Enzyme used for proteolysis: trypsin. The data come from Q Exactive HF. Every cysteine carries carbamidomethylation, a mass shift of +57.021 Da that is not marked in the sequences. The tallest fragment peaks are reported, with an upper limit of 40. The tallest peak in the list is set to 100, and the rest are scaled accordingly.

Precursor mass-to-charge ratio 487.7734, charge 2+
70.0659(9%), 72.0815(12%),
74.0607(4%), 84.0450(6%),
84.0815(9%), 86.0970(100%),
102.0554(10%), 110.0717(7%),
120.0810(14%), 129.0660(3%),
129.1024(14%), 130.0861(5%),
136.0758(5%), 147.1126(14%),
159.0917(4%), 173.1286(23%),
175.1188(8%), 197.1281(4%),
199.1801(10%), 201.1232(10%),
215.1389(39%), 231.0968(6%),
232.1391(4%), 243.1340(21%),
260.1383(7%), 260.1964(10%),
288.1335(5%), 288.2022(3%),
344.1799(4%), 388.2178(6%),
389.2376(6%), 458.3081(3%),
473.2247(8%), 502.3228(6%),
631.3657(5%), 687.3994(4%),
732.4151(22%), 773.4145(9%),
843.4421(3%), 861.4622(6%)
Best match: none found